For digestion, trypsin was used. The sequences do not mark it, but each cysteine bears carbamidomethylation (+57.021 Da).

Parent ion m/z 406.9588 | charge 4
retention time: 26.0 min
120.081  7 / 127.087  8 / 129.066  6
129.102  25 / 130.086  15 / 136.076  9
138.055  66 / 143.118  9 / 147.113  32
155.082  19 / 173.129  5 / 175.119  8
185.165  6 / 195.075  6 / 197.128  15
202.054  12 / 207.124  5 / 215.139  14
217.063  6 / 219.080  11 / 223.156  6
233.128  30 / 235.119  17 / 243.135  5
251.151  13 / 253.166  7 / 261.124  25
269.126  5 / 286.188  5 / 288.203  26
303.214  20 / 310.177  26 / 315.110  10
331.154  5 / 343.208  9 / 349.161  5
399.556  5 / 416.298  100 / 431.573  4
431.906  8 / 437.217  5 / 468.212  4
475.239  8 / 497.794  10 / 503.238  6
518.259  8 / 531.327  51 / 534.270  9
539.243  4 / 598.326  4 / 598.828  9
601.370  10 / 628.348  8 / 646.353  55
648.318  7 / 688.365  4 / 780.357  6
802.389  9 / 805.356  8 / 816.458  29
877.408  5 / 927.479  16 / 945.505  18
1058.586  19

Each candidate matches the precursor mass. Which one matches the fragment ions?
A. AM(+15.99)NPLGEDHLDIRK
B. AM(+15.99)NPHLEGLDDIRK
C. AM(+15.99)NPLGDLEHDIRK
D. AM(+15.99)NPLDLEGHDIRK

B fits best.

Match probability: 99%
Peak assignments: 129.102 y1-H2O, 130.086 y1-NH3, 147.113 y1, 155.082 b2-CH4SO, 207.124 int PH-CO, 215.139 int LE-CO, 219.080 b2, 223.156 int HL-CO, 235.119 int PH, 243.135 int LE, 251.151 int HL, 269.126 b3-CH4SO, 286.188 y2-NH3, 303.214 y2, 315.110 b3-H2O, 349.161 int NPH, 416.298 y3, 431.573 y11+++, 437.217 int HLEG, 503.238 b5-CH4SO, 531.327 y4, 534.270 int PHLEG, 539.243 b10-NH3++, 598.326 y10++, 628.348 y5-H2O, 646.353 y5, 802.389 b8-CH4SO, 816.458 y7, 945.505 y8, 1058.586 y9